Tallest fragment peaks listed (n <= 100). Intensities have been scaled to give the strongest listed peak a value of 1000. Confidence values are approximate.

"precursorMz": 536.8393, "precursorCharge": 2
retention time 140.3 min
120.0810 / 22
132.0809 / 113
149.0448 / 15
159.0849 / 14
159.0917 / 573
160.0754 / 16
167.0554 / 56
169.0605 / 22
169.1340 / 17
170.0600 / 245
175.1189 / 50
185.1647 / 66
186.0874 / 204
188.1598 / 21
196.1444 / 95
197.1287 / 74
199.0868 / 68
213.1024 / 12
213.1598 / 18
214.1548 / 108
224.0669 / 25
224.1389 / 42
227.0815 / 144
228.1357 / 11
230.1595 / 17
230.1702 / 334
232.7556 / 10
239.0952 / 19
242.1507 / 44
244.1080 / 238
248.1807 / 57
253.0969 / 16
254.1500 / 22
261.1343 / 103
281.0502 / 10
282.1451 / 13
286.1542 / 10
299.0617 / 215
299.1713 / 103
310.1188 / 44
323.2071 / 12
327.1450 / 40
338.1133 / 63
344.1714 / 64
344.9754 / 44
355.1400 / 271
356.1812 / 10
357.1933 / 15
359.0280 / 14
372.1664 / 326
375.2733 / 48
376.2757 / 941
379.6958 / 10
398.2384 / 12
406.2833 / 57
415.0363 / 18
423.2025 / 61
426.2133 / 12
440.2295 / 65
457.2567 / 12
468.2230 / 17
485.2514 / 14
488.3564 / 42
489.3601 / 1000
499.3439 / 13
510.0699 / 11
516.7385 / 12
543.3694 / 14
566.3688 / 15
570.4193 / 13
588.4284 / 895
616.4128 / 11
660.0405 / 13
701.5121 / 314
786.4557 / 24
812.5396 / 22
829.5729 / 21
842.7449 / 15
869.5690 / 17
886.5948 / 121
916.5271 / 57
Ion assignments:
- y1 +K(tmt), 376.2757
- y2 +L, 489.3601
- y3 +V, 588.4284
- y4 +I, 701.5121
- y5 +Q, 829.5729
- y6 +G, 886.5948
- b2 +WG, 244.1080
- b3 +Q, 372.1664
- b4 +I, 485.2514
- y3-H2O, 570.4193
- y5-NH3, 812.5396
- y6-NH3, 869.5690
- b3-NH3, 355.1400
- b4-NH3, 468.2230
- a3, 344.1714
- a4, 457.2567
- internal-IV-CO, 185.1647
- internal-GQ, 186.0874
- internal-IV, 213.1598
- internal-QI-CO, 214.1548
- internal-QI, 242.1507
- internal-GQI, 299.1713
- internal-GQIV, 398.2384
- Imm-W, 159.0917
- whole tag, 230.1702
Sequence: WGQIVLK(tmt), 0.99
Elemental formula: C49[13C]4H86N11[15N]O11; Share of listed intensity explained: 71%; Bonds covered: 6 of 6; Observed mass: 1071.664 Da

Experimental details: Organism(s): Homo sapiens. Conditions of this sample: material: lung tissue; clinical group: never-smoker lung adenocarcinoma without EGFR or ALK alteration; extract: tryptic peptides, high-pH reversed-phase fraction, global proteome; fraction: 10. Proteolytic enzyme: trypsin. Mass spectrometer Q Exactive, fragmentation HCD.